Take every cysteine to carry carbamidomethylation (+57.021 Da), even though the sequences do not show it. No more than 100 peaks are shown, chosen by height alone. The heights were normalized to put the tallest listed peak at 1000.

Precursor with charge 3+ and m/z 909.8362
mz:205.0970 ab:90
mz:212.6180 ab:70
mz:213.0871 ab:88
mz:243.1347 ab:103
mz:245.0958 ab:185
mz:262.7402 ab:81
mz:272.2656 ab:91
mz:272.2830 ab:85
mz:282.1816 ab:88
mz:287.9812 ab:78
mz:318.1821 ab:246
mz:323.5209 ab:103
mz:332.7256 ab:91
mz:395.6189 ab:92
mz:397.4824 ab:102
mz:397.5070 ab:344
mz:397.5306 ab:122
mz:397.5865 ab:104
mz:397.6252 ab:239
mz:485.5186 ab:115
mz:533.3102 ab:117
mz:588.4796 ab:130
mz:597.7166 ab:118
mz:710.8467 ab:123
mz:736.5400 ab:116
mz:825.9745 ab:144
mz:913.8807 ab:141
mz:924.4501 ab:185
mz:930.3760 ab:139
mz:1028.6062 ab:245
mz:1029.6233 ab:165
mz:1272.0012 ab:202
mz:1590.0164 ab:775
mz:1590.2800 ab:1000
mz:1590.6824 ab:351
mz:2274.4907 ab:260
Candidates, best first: {"FGLIQDAKLPDASLETPIATILWSK": "tentative"}
Observed mass: 2726.487 Da
Assigned peaks: {"205.0970": "b2", "318.1821": "b3", "533.3102": "y4", "1028.6062": "y9"}

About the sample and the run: The biological source of the sample is Schistosoma mansoni. Digestion of the proteins employed trypsin.